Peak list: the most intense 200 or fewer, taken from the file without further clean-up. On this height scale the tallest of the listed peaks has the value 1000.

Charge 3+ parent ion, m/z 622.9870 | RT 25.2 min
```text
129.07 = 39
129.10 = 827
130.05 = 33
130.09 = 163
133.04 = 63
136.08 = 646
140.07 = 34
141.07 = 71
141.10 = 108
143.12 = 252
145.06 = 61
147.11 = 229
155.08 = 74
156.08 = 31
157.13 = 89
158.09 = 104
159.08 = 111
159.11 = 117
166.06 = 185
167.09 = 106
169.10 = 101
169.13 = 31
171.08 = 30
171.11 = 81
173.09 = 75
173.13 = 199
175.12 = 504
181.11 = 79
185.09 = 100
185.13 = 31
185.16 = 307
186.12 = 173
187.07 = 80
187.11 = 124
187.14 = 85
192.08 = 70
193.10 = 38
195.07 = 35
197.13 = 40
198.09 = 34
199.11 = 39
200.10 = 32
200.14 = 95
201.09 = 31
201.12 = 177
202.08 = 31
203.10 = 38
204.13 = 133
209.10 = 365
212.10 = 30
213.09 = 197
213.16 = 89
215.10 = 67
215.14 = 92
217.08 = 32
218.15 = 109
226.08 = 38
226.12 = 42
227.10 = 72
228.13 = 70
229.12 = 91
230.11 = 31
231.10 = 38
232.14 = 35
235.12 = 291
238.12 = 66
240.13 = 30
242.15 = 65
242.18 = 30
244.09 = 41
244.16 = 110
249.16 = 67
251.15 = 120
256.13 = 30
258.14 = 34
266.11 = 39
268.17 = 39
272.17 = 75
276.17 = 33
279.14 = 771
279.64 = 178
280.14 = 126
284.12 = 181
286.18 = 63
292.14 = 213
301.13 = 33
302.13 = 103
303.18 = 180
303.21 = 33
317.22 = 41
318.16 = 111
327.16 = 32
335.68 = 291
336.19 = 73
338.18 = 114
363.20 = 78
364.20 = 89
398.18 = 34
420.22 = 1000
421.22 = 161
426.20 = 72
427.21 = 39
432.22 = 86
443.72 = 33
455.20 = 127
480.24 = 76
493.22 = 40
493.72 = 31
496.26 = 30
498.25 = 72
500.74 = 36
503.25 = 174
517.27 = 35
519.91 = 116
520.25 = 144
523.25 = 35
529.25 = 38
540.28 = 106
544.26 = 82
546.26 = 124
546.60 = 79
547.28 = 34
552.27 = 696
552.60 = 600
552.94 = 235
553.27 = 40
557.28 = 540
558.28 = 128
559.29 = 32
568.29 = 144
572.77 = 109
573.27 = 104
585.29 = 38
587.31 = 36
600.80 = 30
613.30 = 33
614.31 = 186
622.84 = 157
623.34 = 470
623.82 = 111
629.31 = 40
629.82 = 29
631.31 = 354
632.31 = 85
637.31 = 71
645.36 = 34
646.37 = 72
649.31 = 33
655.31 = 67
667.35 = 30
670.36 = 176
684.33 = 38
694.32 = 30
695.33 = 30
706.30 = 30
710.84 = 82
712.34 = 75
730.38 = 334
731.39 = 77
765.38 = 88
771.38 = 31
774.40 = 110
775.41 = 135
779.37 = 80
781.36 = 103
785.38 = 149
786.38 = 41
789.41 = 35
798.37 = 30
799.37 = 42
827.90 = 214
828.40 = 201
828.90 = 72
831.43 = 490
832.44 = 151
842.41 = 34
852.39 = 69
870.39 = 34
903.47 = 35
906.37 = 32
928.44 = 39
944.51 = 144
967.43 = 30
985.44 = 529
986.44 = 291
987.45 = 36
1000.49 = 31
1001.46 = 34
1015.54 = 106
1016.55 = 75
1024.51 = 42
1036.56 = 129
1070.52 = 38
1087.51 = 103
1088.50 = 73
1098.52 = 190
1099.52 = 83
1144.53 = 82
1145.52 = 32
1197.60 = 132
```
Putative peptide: LVPH[+57.0215]YISGSADLHGSTR, 40%; alternatively LVPHYISGSAD[+57.0215]LHGSTR, 10%; alternatively something unlisted, 50%
Observed mass: 1865.939 Da
Peak identities (best match): 175.12 -> y1 | 276.17 -> y2 | 363.20 -> y3 | 420.22 -> y4 | 557.28 -> y5 | 279.14 -> y5^2 | 670.36 -> y6 | 335.68 -> y6^2 | 785.38 -> y7 | 500.74 -> y10^2 | 1087.51 -> y11 | 544.26 -> y11^2 | 600.80 -> y12^2 | 779.37 -> y14^2 | 519.91 -> y14^3 | 827.90 -> y15^2 | 552.27 -> y15^3 | 585.29 -> y16^3 | 213.16 -> b2 | 667.35 -> b5 | 158.09 -> y1-NH3 | 185.16 -> a2 | 240.13 -> int. ISG-H2O | 258.14 -> int. ISG | 455.20 -> int. PH[+57.0215]Y | 568.29 -> int. PH[+57.0215]YI | 712.34 -> int. PH[+57.0215]YISG | 136.08 -> imm(Y) | 279.64 -> y5^2 iso1 | 336.19 -> y6^2 iso1 | 421.22 -> y4 iso1 | 520.25 -> y14^3 iso1 | 552.60 -> y15^3 iso1 | 552.94 -> y15^3 iso2 | 553.27 -> y15^3 iso3 | 558.28 -> y5 iso1 | 786.38 -> y7 iso1 | 828.40 -> y15^2 iso1 | 1088.50 -> y11 iso1

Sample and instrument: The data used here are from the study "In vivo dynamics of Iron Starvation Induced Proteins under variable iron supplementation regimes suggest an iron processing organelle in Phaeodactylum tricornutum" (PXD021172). Taxonomy: Phaeodactylum tricornutum. Conditions of this sample: material: cells. The protein sample was treated with trypsin for digestion. Instrument for these spectra: Q Exactive Plus.